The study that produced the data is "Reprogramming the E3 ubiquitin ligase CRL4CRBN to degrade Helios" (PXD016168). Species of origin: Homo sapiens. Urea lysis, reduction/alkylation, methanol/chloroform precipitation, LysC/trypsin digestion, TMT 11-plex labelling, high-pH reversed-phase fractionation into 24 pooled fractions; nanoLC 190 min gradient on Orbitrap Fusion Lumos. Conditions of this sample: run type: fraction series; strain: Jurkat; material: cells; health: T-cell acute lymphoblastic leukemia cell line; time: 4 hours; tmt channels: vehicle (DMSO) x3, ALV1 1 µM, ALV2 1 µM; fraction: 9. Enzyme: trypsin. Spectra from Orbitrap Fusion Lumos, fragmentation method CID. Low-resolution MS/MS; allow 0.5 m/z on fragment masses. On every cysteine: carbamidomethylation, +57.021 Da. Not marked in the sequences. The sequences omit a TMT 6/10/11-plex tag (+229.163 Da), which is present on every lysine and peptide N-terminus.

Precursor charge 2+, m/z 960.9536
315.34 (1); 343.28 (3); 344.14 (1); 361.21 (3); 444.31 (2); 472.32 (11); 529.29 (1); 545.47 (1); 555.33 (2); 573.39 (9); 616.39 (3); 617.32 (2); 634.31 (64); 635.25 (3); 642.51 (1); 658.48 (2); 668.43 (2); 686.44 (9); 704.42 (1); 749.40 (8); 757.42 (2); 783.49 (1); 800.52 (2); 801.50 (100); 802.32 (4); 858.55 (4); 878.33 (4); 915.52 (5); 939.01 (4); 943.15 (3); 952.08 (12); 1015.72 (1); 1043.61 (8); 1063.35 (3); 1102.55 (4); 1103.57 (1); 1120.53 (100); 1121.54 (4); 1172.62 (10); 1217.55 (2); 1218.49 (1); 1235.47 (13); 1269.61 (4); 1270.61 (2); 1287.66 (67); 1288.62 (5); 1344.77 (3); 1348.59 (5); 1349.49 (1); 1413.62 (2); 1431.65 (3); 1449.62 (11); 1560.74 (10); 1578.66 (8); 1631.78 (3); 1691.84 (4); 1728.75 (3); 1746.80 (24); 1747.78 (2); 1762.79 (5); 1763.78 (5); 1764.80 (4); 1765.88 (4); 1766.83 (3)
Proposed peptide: LETLDGGQEDGSEADR (0.99)
Chemical formula: C74[13C]4H126N21[15N]O34
Matched intensity: 91%
Cleavages seen: 14 of 15
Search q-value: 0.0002
Order taken from the database: S12-E13
What each peak is:
| m/z | ion |
|---|---|
| 801.50 | b5 |
| 1120.53 | y11 |
| 1287.66 | b10 |
| 634.31 | y6 |
| 1746.80 | b15 |
| 1235.47 | y12 |
| 952.08 | parent-H2O^2 |
| 1449.62 | y14 |
| 472.32 | b2 |
| 1172.62 | b9 |
| 1560.74 | b13 |
| 686.44 | b4 |
| 573.39 | b3 |
| 1043.61 | b8 |
| 1578.66 | y15 |
| 749.40 | y7 |
| 1348.59 | y13 |
| 1288.62 | b10 13C |
| 915.52 | b7 |
| 802.32 | b5 13C |
| 1121.54 | y11 13C |
| 858.55 | b6 |
| 1102.55 | y11-H2O |
| 1269.61 | b10-H2O |
| 878.33 | y8 |
| 343.28 | b1 |
| 635.25 | y6 13C |
| 361.21 | y3 |
| 1631.78 | b14 |
| 1063.35 | y10 |
| 1344.77 | b11 |
| 1728.75 | b15-H2O |
| 616.39 | y6-H2O |
| 658.48 | a4 |
| 444.31 | a2 |
| 668.43 | b4-H2O |
| 1747.78 | b15 13C |
| 555.33 | b3-H2O |
| 783.49 | b5-H2O |
| 1349.49 | y13 13C |
| 1103.57 | y11-H2O 13C |